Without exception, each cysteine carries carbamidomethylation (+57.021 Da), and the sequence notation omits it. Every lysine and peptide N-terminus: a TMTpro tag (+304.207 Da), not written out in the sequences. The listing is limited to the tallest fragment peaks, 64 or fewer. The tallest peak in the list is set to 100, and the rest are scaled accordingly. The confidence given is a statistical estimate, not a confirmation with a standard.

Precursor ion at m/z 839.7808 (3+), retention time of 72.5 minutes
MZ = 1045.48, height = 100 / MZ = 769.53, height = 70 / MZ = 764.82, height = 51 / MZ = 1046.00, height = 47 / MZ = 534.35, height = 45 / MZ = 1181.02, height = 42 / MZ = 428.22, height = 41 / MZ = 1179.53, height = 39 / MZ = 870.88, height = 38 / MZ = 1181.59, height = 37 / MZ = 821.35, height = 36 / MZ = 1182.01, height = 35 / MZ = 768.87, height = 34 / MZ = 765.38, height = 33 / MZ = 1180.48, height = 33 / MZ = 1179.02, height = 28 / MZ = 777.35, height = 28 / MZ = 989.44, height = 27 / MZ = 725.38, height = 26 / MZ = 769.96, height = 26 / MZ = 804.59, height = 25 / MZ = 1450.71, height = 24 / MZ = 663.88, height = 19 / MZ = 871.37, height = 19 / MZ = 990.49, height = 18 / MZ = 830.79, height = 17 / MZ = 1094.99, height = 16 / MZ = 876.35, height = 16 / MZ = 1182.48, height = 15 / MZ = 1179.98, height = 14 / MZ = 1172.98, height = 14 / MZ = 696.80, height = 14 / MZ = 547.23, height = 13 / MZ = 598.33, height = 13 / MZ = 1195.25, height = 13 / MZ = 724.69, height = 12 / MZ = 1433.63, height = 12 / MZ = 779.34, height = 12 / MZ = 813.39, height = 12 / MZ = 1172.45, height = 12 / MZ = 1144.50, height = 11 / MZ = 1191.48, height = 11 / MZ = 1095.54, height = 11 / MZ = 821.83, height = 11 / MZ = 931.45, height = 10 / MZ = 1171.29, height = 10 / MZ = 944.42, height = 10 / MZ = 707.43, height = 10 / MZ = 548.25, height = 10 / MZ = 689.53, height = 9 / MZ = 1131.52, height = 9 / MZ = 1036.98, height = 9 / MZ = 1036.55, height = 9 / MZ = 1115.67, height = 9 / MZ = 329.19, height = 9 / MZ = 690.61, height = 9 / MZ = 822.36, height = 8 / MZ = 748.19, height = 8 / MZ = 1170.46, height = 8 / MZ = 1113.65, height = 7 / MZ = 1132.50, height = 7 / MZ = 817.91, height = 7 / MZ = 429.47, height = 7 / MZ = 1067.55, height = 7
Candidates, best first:
#1 KTNDQMSDLVFSDVPGR (almost certain)
Chemical formula: C96[13C]14H179N25[15N]4O35S
Calculated mass: 2516.3190 Da
Share of listed intensity explained: 41%
Backbone bonds with an ion: 11 of 16
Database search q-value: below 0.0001
Precursor neutral mass: 2516.321 Da
Residues the ladder does not order: K1-D4, S12-D13, P15-G16
Marked peaks: 329.19: y3+, 428.22: y4+, 777.35: y7+, 876.35: y8+, 989.44: y9+, 1191.48: y11+, 1450.71: y13+, 1067.55: b4+, 534.35: b4++, 598.33: b5++, 663.88: b6++, 707.43: b7++, 764.82: b8++, 821.35: b9++, 870.88: b10++, 944.42: b11++, 1045.48: b13++, 1094.99: b14++, 1172.45: b16++, 1433.63: y13-NH3+, 1036.55: b13-H2O++, 990.49: y9+ M+1

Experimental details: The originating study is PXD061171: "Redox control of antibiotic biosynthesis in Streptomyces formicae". The sample analysed here came from Streptomyces formicae. Enzyme used for proteolysis: trypsin. Spectra were acquired by CID fragmentation; the instrument was Orbitrap Eclipse. Fragment tolerance: 0.5 m/z.